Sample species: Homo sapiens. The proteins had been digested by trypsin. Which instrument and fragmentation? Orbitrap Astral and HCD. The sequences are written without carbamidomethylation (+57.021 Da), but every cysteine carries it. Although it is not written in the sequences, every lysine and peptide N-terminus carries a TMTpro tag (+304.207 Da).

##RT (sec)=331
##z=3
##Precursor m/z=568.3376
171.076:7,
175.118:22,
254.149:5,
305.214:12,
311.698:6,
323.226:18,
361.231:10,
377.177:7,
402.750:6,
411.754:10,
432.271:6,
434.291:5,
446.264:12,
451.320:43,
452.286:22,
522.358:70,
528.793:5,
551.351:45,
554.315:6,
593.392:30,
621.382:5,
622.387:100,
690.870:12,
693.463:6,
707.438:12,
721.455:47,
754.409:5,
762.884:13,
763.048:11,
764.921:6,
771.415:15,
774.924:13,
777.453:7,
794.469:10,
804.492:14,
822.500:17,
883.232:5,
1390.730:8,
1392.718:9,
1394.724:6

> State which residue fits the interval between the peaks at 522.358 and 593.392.
The separation is 71.034, consistent with alanine (A) at residue mass 71.037.

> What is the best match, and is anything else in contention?
- FVAVTSSNAAK, probability 0.99

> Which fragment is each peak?
305.21	whole tag
434.29	y(1)-NH3
451.32	y(1)
452.29	b(1)
522.36	y(2)
551.35	b(2)
593.39	y(3)
622.39	b(3)
693.46	a(4)
707.44	y(4)
721.46	b(4)
794.47	y(5)
804.49	b(5)-H2O
822.50	b(5)